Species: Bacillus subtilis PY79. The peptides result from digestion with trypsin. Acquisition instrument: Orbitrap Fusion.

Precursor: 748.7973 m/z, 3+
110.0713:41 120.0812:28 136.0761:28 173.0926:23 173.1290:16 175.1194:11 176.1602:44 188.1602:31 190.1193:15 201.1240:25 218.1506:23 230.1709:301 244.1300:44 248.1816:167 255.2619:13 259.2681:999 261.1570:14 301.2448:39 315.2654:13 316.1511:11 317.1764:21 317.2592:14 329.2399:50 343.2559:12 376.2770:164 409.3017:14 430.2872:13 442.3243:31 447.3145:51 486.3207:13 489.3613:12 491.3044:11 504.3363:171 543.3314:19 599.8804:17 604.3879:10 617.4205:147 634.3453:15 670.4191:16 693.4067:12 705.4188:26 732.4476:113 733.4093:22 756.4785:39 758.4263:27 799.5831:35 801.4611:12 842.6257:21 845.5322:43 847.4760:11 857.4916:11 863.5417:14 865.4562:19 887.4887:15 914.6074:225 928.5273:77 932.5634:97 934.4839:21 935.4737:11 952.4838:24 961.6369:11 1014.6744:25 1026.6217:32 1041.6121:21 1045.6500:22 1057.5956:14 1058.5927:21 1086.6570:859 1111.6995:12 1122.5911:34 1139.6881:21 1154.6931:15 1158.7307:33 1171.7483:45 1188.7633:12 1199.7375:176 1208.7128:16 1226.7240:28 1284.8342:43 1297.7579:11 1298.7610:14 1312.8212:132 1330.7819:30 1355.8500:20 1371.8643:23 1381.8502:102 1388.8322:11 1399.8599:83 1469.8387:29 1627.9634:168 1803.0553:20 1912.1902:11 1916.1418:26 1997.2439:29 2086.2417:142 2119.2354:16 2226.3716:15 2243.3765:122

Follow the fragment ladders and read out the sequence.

Precursor at m/z 748.7973 and 3+, hence neutral mass 2243.370 Da.

y series read C-terminus first; origin at water plus a proton (19.018):
y1 376.2770: +357.2592 = K(+229.16)
y2 447.3145: +71.0375 = A
y3 504.3363: +57.0218 = G
y4 617.4205: +113.0842 = L/I
y5 732.4476: +115.0271 = D
y6 845.5322: +113.0846 = L/I
y7 932.5634: +87.0312 = S
y8 1045.6500: +113.0866 = L/I
y9 1158.7307: +113.0807 = L/I
y11 1330.7819: +172.0512 = perhaps D + G (order unknown)
y13 1803.0553: +472.2734 = perhaps D + K(+229.16) (order unknown)
y14 1916.1418: +113.0865 = L/I
Last y ion to whole peptide (MH+): 328.24 = V with the terminal +229.16

The b ladder begins at 1.007 (a proton) and is read from the N-terminus:
b1 329.2399: +328.2326 = V with the terminal +229.16
b2 442.3243: +113.0844 = L/I
b3 799.5831: +357.2588 = K(+229.16)
b4 914.6074: +115.0243 = D
b6 1086.6570: +172.0496 = perhaps D + G (order unknown)
b7 1199.7375: +113.0805 = L/I
b8 1312.8212: +113.0837 = L/I
b9 1399.8599: +87.0387 = S
b11 1627.9634: +228.1035 = perhaps D + L/I, or E + V, or M + P, or N + N (order unknown)

These steps get as far as (+229.16)-VLK(+229.16)D<gap 172.0496>LLSLDLGAK(+229.16), leaving the gaps open. Mass does not tell L from I, so L stands for either.

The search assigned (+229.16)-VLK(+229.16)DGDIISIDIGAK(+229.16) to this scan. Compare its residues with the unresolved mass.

GD weighs 172.048, for the gap of 172.0496.
Peptide mass: 2243.371 Da (calculated).

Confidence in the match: 0.99
Peak labels:
b6: 1086.66
cleaved tag: 230.17
b4: 914.61
b7: 1199.74
y3: 504.34
b11: 1627.96
y1: 376.28
y4: 617.42
b8: 1312.82
y5: 732.45
b9-H2O: 1381.85
y7: 932.56
b9: 1399.86
y2: 447.31
b1: 329.24
a7: 1171.75
y6: 845.53
a8: 1284.83
a1: 301.24
b3: 799.58
y9: 1158.73
b2: 442.32
y11: 1330.78
y14: 1916.14
IS internal: 201.12
a9: 1371.86
y8: 1045.65
y13: 1803.06
IS-CO internal: 173.13
y2-NH3: 430.29
b5 2+: 486.32
SID internal: 316.15